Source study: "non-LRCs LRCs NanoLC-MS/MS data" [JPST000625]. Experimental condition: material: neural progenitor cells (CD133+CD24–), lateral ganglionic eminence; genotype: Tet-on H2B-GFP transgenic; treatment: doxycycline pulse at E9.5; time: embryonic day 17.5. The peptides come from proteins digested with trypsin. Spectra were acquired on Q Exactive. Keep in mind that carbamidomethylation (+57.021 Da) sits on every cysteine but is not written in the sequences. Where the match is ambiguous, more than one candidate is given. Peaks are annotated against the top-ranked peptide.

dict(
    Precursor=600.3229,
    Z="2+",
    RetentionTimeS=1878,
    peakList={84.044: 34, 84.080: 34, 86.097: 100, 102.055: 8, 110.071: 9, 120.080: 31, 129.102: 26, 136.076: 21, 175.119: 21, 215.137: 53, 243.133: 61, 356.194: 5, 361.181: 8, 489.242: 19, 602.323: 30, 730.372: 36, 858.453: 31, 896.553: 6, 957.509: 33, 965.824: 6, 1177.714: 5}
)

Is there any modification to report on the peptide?
No, none.

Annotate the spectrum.
175.119 is y1, 361.181 is y3, 489.242 is y4, 602.323 is y5, 730.372 is y6, 858.453 is y7, 957.509 is y8, 243.133 is b2, 215.137 is a2, 356.194 is int. VQQ, 84.044 is imm. E-H2O, 86.097 is imm. L/I, 102.055 is imm. E

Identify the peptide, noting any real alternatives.
- LEVQQLQADR (prob. 99%)

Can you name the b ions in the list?
b2.

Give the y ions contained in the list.
y1, y3, y4, y5, y6, y7 and y8.

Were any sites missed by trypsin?
The peptide contains none.